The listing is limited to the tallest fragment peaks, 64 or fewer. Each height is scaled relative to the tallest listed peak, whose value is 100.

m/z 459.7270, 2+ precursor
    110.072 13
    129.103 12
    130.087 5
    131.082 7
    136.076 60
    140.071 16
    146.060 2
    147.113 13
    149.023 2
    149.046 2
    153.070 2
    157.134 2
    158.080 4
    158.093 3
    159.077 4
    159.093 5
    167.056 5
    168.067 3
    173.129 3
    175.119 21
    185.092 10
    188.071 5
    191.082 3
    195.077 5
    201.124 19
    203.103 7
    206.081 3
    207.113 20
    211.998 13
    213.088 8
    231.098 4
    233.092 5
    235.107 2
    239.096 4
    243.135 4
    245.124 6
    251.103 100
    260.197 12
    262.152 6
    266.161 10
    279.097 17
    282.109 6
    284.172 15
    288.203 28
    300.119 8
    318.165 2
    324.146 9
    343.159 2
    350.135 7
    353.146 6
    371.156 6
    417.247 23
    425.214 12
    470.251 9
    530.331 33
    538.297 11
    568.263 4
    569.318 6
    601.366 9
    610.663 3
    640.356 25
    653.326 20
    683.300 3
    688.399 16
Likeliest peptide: DYAVWHK (confident)
PTMs: none; Chemical formula: C44H59N11O11; Precursor error: -0.1 ppm; Protein: Surfactin synthase subunit 2 (srfAB, Q04747); Location: 1216-1222; Species: Bacillus subtilis; Measured neutral mass: 917.439 Da
Fragment assignments: {"110.072": "immonium H", "129.103": "y1-H2O", "130.087": "y1-NH3", "136.076": "immonium Y", "147.113": "y1", "159.093": "immonium W", "251.103": "a2", "266.161": "y2-H2O", "279.097": "b2", "284.172": "y2", "350.135": "b3", "470.251": "y3", "569.318": "y4", "640.356": "y5"}

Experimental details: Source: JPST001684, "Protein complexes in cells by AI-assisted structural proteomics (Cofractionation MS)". Source organism: Bacillus subtilis subsp. subtilis str. 168. Sample conditions: strain: 168. Proteins were cut into peptides with trypsin. Analysis was carried out on Q Exactive.